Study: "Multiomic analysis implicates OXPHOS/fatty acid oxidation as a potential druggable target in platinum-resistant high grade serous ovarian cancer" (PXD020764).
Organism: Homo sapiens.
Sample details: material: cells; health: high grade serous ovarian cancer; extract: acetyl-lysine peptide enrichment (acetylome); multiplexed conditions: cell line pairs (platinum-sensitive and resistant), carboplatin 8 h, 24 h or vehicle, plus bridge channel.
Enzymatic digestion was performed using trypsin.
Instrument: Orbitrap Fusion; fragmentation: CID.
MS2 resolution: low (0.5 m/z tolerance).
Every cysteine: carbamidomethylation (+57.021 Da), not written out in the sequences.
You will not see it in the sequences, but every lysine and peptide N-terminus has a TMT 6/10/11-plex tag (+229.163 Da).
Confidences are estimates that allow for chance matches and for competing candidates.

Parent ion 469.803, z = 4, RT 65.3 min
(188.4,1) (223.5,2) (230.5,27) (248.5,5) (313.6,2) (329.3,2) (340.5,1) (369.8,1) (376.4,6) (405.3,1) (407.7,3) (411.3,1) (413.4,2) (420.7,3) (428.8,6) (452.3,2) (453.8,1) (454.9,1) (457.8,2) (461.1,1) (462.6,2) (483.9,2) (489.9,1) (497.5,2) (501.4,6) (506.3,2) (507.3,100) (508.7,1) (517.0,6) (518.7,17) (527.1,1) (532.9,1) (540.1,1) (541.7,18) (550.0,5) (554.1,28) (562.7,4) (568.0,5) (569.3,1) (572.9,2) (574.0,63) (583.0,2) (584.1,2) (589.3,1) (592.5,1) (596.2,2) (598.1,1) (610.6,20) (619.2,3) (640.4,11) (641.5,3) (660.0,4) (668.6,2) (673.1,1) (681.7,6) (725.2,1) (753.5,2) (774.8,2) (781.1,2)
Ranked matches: {"VVLVLAGRYSGRK": "99%"}
Modified residues: only the fixed ones | Theoretical neutral mass: 1875.1824 Da | Explained intensity: 13% | Bonds covered: 6 of 12 | Protein's organism: Homo sapiens | Measured neutral mass: 1875.183 Da
Fragment assignments:
376.4,y1
420.7,y5²⁺
562.7,y8²⁺
619.2,y9²⁺
517.0,y12³⁺
541.7,b3
640.4,b4
641.5,b4+i